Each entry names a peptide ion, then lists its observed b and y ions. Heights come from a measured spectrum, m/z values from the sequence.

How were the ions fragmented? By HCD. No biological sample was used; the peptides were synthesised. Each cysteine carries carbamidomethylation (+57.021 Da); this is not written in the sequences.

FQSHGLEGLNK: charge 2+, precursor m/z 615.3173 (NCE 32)
1083.522 <18> (b10)
969.479 <27> (b9)
954.500 <100> (y9)
867.468 <33> (y8)
856.395 <29> (b8)
730.409 <78> (y7)
673.388 <9> (y6)
670.331 <18> (b6)
560.304 <18> (y5)
557.247 <13> (b5)
541.783 <20> (y10^2)
500.225 <11> (b4)
477.754 <51> (y9^2)
434.238 <29> (y8^2)
431.261 <27> (y4)
428.701 <2> (b8^2)
374.240 <7> (y3)
363.166 <9> (b3)
276.134 <58> (b2)
261.156 <56> (y2)
147.113 <47> (y1)

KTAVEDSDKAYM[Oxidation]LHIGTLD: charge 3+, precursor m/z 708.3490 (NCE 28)
1149.561 <25> (y10)
1078.524 <25> (y9)
997.972 <100> (y18^2)
947.449 <88> (y17^2)
938.959 <50> (b17^2)
915.460 <38> (y8)
911.930 <25> (y16^2)
888.435 <12> (b16^2)
862.396 <25> (y15^2)
859.925 <38> (b15^2)
846.384 <38> (b8)
803.383 <62> (b14^2)
797.875 <25> (y14^2)
768.425 <12> (y7)
740.361 <25> (y13^2)
731.357 <12> (b7)
655.341 <38> (y6)
644.325 <25> (b6)
639.332 <12> (y11^2)
523.262 <25> (b10^2)
518.282 <25> (y5)
400.255 <12> (b4)
247.129 <38> (y2)
230.150 <25> (b2)
134.045 <25> (y1)

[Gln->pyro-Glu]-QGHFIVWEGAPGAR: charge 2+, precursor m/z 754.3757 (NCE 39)
1202.632 <5> (y11)
1055.563 <11> (y10)
942.479 <24> (y9)
843.411 <24> (y8)
665.341 <3> (b6)
657.331 <10> (y7)
566.272 <15> (b5)
528.289 <26> (y6)
471.267 <3> (y5)
453.188 <57> (b4)
400.230 <16> (y4)
306.120 <100> (b3)
303.178 <1> (y3)
246.156 <1> (y2)
175.119 <12> (y1)

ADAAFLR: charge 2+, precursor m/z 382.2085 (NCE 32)
692.373 <37> (y6)
577.346 <100> (y5)
506.309 <64> (y4)
435.271 <65> (y3)
288.203 <13> (y2)
258.108 <18> (b3)
187.071 <38> (b2)
175.119 <28> (y1)

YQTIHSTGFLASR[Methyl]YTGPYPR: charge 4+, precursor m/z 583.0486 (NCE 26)
1035.489 <9> (b9)
912.463 <14> (y16^2)
888.421 <6> (b8)
843.934 <26> (y15^2)
800.418 <12> (y14^2)
749.894 <30> (y13^2)
722.708 <30> (y19^3)
721.383 <14> (y12^2)
680.022 <100> (y18^3)
647.849 <36> (y11^2)
646.339 <7> (y17^3)
608.644 <42> (y16^3)
591.307 <72> (y10^2)
589.309 <2> (y5)
574.790 <31> (b10^2)
555.788 <16> (y9^2)
518.248 <2> (b9^2)
512.272 <2> (y8^2)
432.235 <2> (y11^3)
393.177 <2> (b3)
365.680 <3> (b6^2)
322.164 <2> (b5^2)
292.129 <28> (b2)

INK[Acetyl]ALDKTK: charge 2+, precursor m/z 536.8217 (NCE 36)
959.552 <47> (y8)
926.531 <4> (b8)
845.509 <61> (y7)
675.404 <100> (y6)
604.366 <46> (y5)
491.282 <31> (y4)
480.280 <44> (y8^2)
469.277 <14> (b4)
423.258 <23> (y7^2)
398.240 <39> (b3)
376.255 <40> (y3)
248.160 <27> (y2)
228.134 <34> (b2)
147.113 <54> (y1)